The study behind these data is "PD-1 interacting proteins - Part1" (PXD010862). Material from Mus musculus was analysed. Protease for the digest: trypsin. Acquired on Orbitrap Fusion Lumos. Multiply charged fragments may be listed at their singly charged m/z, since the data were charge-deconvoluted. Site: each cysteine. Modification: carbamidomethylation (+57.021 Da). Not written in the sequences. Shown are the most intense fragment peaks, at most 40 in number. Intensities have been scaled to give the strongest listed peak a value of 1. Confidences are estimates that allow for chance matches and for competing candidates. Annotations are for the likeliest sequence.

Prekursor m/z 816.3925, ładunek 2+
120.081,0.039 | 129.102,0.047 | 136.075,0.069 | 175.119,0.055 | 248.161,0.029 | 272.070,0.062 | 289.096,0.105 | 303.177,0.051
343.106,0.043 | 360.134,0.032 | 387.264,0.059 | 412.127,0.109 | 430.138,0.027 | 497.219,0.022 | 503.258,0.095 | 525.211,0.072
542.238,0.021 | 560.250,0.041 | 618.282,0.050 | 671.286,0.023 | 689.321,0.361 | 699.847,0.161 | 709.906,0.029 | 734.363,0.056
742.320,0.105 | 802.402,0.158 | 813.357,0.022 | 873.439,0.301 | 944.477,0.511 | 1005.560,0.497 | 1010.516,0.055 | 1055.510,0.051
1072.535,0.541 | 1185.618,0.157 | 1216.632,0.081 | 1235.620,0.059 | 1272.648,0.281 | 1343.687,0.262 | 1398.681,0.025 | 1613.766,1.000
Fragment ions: {"y10": 1072.535, "y9": 944.477, "y6": 689.321, "y8": 873.439, "y12": 1272.648, "y13": 1343.687, "y7": 802.402, "y11": 1185.618, "b2": 289.096, "b7-17": 742.320, "y4": 503.258, "b2-17": 272.070, "y1": 175.119, "y10-17": 1055.510, "y2": 303.177, "y5": 618.282, "b3-17": 343.106, "b5": 560.250, "b3": 360.134, "b4-17": 430.138, "b6-17": 671.286, "b8-17": 813.357, "b5-18": 542.238}
Top hit: QCASLQAAIADAEQR
Probability: 99%
PTMs: only the fixed ones | Molecular formula: C65H110N22O25S | Monoisotopic mass: 1630.7733 Da | Error: -1.8 ppm | Intensity explained: 58% | Observed mass: 1630.770 Da | Order not fixed by the main ion series: Q1-C2, A12-E13